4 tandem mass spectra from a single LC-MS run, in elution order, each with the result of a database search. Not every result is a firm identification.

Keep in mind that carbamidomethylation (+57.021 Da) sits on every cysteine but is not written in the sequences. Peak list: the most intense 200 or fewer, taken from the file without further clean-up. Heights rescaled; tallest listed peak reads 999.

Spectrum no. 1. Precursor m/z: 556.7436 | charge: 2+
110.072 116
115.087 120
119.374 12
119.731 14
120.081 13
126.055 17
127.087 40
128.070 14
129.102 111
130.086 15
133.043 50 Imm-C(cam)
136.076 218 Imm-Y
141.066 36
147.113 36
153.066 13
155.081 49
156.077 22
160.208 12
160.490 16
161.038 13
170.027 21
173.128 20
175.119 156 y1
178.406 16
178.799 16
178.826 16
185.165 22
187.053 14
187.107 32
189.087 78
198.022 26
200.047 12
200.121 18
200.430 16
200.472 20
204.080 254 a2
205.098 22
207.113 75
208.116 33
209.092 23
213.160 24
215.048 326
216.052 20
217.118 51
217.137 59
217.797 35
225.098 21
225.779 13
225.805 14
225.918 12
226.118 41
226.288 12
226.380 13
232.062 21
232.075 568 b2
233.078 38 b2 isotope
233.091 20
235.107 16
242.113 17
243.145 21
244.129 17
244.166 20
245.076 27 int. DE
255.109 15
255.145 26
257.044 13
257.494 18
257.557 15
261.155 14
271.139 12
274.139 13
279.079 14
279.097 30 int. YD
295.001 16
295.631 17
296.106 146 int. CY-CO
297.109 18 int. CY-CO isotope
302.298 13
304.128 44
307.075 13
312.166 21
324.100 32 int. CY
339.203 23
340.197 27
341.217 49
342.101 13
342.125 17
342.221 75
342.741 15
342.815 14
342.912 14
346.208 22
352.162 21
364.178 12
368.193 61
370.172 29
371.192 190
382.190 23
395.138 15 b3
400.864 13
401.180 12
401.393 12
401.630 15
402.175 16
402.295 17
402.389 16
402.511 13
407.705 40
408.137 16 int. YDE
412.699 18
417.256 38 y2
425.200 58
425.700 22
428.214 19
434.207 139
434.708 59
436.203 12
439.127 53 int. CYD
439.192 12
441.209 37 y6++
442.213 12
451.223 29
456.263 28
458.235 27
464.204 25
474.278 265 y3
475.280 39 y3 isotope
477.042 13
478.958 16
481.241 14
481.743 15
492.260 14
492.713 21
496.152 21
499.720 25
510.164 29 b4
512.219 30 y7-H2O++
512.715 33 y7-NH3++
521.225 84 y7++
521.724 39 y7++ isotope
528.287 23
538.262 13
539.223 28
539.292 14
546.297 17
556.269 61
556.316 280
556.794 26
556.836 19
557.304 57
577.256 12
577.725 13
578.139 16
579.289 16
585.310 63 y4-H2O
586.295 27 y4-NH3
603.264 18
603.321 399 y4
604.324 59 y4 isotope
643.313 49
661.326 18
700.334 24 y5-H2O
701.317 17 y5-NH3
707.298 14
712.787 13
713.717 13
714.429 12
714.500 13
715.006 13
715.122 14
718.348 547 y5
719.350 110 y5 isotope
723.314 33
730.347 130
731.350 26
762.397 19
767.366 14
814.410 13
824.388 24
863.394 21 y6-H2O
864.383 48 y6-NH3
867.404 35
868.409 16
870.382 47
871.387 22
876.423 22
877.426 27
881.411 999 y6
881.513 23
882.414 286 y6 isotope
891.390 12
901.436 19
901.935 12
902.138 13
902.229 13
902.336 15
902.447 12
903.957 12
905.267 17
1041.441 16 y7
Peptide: ACYDEGK[GG]R (99%)
Bonds covered: 7 of 7; Protein: UDP-glucuronate decarboxylase (A0A0F7SHV6); Observed mass: 1111.473 Da

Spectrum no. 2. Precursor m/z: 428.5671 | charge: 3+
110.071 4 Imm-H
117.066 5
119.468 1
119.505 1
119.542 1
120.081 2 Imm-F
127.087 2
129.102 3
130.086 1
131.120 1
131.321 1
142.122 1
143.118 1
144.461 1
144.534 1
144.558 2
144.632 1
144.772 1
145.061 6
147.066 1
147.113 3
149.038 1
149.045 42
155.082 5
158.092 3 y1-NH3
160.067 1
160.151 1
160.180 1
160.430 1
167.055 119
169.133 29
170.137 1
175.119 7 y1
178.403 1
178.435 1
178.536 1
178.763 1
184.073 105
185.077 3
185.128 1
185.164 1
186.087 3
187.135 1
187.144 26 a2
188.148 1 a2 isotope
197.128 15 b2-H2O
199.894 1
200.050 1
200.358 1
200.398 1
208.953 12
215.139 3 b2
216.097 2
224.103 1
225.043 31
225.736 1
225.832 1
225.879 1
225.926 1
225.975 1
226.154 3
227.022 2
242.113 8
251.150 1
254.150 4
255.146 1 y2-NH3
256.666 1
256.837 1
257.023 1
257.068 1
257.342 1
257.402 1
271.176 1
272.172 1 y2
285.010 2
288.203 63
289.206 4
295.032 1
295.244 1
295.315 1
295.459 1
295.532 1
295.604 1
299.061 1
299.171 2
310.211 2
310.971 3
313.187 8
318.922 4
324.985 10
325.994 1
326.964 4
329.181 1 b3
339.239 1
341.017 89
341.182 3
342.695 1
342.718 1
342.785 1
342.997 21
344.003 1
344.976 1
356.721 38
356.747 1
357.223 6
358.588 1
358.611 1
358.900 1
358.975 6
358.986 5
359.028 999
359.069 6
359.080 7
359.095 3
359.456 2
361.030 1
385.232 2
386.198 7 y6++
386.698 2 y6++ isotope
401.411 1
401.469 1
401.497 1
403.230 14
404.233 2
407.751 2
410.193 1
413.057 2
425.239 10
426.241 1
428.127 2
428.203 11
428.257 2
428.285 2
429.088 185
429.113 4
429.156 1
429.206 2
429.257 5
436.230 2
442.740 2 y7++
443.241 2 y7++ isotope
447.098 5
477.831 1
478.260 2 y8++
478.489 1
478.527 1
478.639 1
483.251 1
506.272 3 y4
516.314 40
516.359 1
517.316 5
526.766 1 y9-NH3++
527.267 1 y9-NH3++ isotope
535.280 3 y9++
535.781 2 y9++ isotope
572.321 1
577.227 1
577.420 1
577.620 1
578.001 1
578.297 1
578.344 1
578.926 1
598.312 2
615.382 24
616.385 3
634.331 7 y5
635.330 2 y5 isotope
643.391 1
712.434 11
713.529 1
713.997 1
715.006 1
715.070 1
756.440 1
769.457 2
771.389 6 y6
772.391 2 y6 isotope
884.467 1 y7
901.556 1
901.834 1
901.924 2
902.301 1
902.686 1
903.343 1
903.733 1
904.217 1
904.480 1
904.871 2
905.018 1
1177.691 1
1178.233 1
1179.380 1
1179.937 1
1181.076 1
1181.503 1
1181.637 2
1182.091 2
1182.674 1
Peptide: TINALHQSFPR (60%)
Observed mass: 1282.679 Da
Apparently also in the isolation window: SGPVIDIR, 2+, precursor 428.75. Ions: 145.061 b2, 242.113 b3, 288.203 y2, 341.182 b4, 403.230 y3, 516.314 y4, 615.382 y5, 712.434 y6, 769.457 y7

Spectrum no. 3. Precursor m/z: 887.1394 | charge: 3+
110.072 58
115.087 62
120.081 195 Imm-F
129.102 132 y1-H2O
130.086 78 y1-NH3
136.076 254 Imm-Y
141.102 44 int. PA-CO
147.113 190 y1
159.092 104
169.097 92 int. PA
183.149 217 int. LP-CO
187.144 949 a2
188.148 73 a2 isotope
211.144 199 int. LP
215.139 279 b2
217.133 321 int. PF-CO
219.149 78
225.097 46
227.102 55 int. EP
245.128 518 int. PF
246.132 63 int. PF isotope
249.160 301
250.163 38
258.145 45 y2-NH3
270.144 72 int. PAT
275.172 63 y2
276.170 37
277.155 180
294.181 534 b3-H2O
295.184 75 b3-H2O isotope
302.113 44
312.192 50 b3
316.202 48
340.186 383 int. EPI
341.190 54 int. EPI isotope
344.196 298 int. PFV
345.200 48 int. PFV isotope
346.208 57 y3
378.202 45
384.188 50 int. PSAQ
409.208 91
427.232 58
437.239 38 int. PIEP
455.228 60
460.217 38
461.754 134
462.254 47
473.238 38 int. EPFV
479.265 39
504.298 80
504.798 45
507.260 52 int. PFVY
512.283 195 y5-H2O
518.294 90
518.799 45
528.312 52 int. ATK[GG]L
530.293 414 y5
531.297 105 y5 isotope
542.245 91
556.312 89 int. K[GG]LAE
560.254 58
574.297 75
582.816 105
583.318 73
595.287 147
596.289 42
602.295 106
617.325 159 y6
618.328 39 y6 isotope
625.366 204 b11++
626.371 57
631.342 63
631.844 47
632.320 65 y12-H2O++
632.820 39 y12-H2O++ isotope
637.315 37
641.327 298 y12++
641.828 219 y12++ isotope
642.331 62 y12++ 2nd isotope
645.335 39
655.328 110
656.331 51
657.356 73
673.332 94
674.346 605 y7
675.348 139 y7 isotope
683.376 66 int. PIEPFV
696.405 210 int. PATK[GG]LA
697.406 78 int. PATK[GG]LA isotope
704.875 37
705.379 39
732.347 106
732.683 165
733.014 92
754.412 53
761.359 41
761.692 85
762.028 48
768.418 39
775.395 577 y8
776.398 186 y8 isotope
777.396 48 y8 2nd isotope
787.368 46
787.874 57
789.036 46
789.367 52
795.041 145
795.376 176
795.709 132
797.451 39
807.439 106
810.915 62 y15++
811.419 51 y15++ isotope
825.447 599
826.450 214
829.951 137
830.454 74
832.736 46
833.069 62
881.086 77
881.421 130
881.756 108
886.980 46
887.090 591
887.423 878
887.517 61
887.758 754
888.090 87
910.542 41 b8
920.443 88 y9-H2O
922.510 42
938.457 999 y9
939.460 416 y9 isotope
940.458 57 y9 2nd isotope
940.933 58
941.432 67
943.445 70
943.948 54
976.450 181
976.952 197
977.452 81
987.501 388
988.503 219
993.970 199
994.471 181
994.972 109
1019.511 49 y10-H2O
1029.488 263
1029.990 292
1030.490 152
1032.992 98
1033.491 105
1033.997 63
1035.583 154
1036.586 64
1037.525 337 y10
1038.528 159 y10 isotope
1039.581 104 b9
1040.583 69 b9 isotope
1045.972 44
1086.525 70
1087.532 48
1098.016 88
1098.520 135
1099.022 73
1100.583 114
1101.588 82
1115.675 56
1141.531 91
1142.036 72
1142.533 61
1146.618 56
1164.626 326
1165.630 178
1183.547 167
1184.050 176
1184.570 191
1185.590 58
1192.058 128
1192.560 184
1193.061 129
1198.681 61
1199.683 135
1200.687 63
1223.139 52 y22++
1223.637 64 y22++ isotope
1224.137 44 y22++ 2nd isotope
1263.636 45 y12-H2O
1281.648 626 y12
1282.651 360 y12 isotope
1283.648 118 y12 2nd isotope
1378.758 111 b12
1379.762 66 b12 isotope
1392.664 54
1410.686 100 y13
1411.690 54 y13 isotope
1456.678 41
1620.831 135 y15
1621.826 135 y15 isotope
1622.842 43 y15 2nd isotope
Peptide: TLPATK[GG]LAEPIEPFVYTGSPSAQK (99%)
Bonds covered: 15 of 23; Protein: assimilatory sulfite reductase (NADPH) (A0A0F7SGE2); Observed mass: 2658.396 Da
Apparently also in the isolation window: YLTSHATSWRPGTDSGYAIWDFK, 3+, precursor 887.09. Ions: 277.155 b2, 378.202 b3, 409.208 y3, 595.287 y4, 602.295 b5, 673.332 b6, 1086.525 y9, 1456.678 y13

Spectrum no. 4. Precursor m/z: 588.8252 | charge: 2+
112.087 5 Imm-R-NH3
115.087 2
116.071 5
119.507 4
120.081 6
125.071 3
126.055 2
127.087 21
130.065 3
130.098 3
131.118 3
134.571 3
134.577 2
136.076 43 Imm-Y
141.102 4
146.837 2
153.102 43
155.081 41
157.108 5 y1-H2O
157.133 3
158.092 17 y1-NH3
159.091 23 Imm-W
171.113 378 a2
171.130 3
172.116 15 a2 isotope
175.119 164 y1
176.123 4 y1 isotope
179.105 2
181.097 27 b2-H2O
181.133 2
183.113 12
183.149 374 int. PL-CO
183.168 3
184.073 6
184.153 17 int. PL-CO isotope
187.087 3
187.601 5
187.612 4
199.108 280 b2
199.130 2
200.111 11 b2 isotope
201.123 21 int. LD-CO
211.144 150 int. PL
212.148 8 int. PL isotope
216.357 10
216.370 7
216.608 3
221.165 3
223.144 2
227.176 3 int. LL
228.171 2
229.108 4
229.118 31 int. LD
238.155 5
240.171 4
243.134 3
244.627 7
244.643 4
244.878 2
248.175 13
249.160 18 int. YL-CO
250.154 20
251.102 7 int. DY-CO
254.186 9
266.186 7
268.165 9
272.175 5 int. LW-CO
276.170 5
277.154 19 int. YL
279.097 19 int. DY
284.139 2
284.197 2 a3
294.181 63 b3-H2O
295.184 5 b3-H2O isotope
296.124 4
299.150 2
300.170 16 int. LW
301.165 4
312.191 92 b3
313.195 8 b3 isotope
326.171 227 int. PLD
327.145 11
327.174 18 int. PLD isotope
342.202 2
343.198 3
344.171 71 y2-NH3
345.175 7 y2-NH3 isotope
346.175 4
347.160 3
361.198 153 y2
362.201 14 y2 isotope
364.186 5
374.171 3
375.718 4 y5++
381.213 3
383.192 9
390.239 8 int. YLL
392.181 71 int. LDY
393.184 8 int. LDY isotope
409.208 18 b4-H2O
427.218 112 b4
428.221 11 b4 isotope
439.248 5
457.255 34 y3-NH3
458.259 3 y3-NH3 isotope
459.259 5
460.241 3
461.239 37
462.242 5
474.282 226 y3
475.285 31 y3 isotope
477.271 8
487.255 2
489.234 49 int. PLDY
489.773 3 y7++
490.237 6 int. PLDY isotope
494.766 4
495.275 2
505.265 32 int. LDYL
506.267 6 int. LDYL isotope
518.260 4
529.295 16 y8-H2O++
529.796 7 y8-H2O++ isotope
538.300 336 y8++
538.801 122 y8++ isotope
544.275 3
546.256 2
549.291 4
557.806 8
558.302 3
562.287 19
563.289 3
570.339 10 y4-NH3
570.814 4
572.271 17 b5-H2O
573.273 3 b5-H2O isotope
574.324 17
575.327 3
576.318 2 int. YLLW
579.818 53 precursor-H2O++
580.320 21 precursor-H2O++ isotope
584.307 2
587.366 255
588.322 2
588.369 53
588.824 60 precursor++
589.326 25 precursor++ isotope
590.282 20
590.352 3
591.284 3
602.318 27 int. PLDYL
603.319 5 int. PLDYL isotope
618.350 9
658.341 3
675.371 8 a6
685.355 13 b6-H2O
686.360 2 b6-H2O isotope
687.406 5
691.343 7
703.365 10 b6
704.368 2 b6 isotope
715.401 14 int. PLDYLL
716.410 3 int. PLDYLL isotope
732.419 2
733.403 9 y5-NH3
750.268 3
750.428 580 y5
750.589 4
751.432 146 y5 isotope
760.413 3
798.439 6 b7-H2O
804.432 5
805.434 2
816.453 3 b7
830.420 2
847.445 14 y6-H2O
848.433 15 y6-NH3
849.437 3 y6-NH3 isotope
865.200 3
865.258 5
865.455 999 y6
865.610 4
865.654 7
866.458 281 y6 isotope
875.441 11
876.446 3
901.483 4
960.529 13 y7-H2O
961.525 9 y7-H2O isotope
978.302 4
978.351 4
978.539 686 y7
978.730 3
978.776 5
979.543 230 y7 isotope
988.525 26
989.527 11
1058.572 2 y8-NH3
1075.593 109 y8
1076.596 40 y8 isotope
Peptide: TPLDYLLWR (99%)
Bonds covered: 7 of 8; Protein: Elongation factor 3 (A0A0F7SH72); Observed mass: 1175.636 Da

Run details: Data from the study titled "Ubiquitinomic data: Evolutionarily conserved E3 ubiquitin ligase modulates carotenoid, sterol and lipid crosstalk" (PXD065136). Source organism: Phaffia rhodozyma. Enzymatic digestion was performed using trypsin. Fragmentation was carried out by HCD, with Q Exactive HF-X as the instrument.